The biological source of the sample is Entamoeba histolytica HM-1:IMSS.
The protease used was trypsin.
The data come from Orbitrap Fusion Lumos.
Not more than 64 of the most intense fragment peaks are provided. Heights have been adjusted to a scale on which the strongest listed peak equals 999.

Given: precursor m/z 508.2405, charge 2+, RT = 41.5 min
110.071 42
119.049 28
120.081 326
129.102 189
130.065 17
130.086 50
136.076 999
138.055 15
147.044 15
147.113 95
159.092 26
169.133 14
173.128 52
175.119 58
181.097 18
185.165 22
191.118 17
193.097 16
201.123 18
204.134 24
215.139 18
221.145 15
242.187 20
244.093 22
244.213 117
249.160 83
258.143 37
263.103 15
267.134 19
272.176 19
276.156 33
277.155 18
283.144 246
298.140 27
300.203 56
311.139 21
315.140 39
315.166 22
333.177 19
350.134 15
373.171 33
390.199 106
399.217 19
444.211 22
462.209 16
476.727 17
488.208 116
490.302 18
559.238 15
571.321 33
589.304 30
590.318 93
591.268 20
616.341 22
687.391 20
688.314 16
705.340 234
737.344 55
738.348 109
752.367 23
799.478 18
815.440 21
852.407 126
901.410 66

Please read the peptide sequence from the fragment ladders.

With m/z 508.2405 and charge 2+, the precursor has a neutral mass of 1014.466 Da.

y series, C-terminal residue first, counted from water plus a proton (19.018):
y1 147.113: +128.095 = K
y2 276.156: +129.043 = E
y3 390.199: +114.043 = N
y5 590.318: +200.119 = perhaps L/I + S, or T + V (order unknown)
y6 705.340: +115.022 = D
y7 852.407: +147.067 = F
Last y ion to whole peptide (MH+): 163.07 = Y

These singly charged ions give only part of the sequence: YFD[200.119 Da]NEK.

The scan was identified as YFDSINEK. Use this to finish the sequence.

- SI: calculated 200.116, observed 200.119
Whole peptide: calculated 1014.466 Da, measured 1014.466.

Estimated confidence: confident, 99%
Labelled peaks: 120.081 is immonium F | 129.102 is y1-H2O | 130.086 is y1-NH3 | 136.076 is immonium Y | 147.113 is y1 | 173.128 is int. SI-CO | 201.123 is int. SI | 244.093 is int. NE | 258.143 is y2-H2O | 263.103 is int. FD | 276.156 is y2 | 283.144 is a2 | 311.139 is b2 | 315.166 is int. SIN | 350.134 is int. FDS | 373.171 is y3-NH3 | 390.199 is y3 | 444.211 is int. SINE | 590.318 is y5 | 688.314 is y6-NH3 | 705.340 is y6 | 852.407 is y7